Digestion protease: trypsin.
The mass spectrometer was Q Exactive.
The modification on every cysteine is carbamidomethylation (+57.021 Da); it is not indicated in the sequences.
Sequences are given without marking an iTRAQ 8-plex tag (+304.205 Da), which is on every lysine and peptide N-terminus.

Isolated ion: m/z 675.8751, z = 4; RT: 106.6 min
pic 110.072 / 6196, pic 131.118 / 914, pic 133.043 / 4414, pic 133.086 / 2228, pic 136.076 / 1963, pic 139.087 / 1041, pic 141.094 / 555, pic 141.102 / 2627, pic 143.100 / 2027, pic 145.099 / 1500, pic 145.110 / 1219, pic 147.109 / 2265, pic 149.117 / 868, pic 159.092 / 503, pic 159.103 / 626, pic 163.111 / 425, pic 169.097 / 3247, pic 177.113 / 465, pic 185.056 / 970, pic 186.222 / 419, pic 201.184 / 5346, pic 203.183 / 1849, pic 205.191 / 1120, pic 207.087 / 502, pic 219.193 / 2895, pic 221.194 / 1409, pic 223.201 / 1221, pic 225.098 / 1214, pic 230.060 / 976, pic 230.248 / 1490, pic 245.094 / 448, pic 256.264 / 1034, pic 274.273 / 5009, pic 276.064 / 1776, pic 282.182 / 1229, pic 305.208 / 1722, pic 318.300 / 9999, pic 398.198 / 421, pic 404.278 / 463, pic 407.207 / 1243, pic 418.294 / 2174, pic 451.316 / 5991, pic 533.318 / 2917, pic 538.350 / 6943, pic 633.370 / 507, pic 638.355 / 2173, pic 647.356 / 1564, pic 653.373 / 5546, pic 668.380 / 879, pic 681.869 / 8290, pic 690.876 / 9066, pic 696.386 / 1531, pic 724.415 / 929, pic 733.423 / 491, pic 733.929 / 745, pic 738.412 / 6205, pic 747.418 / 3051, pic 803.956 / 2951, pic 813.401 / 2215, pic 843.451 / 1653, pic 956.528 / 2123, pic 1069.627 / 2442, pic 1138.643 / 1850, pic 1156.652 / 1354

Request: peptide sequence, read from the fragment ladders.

Neutral precursor mass: 2699.471 Da, from m/z 675.8751 at charge 4+.

The y series is read from the C-terminus and starts from water plus a proton (19.018):
y1 451.316: +432.298 = K(+304.21)
y2 538.350: +87.034 = S
y3 653.373: +115.023 = D
y4 813.401: +160.028 = C(+57.02)
Gap from the last y ion to MH+: 1887.08 = a gap (residues unknown)

Reading the b ions from the N-terminus, with a proton (1.007) as the start:
b1 418.294: +417.287 = L/I with the terminal +304.21
b2 533.318: +115.024 = D
b3 696.386: +163.068 = Y
b4 843.451: +147.065 = F
b5 956.528: +113.077 = L/I
b6 1069.627: +113.099 = L/I
b7 1156.652: +87.025 = S

Between the cleavages of b 1156.652 and y 813.401, by the precursor mass: 731.43 = a gap (residues unknown)

Sequence with mass gaps: LDYFLLS<731.43>CDSK. Mass does not tell L from I, so L stands for either.

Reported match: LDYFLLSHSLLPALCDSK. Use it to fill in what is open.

HSLLPAL accounts for the 731.43 gap (calc. 731.433).
Whole peptide: calculated 2699.482 Da, measured 2699.471.

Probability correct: 0.99
Peaks accounted for: {"y1 +K": 451.316, "y2 +S": 538.350, "y3 +D": 653.373, "y4 +C": 813.401, "y4^2": 407.207, "b1 +L": 418.294, "b2 +D": 533.318, "b3 +Y": 696.386, "b4 +F": 843.451, "b5 +L": 956.528, "b6 +L": 1069.627, "b7 +S": 1156.652, "b8^2 +H": 647.356, "b9^2 +S": 690.876, "b10^2 +L": 747.418, "b11^2 +L": 803.956, "y4-H2O^2": 398.198, "b7-H2O": 1138.643, "b8-H2O^2": 638.355, "b9-H2O^2": 681.869, "b10-H2O^2": 738.412, "a3": 668.380, "int PA-CO": 141.102, "int PA": 169.097, "int SH-H2O": 207.087, "int SH": 225.098, "int CD": 276.064, "int LPA": 282.182, "immonium H": 110.072, "immonium C(cam)": 133.043, "immonium Y": 136.076}